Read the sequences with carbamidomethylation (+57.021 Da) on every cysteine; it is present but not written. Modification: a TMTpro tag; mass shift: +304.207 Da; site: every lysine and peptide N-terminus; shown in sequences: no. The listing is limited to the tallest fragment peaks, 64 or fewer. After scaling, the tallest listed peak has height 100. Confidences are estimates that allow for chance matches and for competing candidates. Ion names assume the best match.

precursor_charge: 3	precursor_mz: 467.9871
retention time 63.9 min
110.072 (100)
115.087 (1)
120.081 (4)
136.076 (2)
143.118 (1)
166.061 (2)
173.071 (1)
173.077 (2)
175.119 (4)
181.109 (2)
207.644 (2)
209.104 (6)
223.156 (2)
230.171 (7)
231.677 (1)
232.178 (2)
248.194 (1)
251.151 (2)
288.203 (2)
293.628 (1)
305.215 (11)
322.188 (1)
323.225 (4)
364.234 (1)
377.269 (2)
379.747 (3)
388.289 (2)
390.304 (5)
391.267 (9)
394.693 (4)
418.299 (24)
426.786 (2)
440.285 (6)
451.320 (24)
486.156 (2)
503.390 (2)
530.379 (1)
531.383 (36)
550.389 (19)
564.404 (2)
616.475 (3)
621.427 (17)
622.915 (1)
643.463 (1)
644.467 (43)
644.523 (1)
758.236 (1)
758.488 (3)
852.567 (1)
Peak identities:
m/z 451.320: y1
m/z 550.389: y2
m/z 621.427: y3
m/z 758.488: y4
m/z 379.747: y4(2+)
m/z 418.299: b1
m/z 531.383: b2
m/z 644.467: b3
m/z 391.267: b4(2+)
m/z 852.567: b5
m/z 426.786: b5(2+)
m/z 390.304: a1
m/z 503.390: a2
m/z 616.475: a3
m/z 181.109: int HA-28
m/z 209.104: int HA
m/z 223.156: int LH-28
m/z 251.151: int LH
m/z 322.188: int LHA
m/z 364.234: int ILH
m/z 110.072: imm. H
m/z 305.215: cleaved tag
Proposed sequence: LILHAVK
Assignment confidence: very strong, 99%
Other candidates: none
Elemental formula: C54[13C]14H118N12[15N]4O14
Calculated mass: 1400.9365 Da
Explained intensity: 84%
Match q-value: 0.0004
Protein's organism: Homo sapiens

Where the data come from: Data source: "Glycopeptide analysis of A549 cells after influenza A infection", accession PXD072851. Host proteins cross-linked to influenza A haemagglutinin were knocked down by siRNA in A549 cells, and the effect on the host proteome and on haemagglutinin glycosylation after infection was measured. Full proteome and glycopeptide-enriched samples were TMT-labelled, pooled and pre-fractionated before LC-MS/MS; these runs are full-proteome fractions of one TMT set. Sample details: organism: Homo sapiens; influenza A virus; strain: A549; material: cells; fraction: F14. The proteins had been digested by trypsin. Spectra were acquired by HCD fragmentation.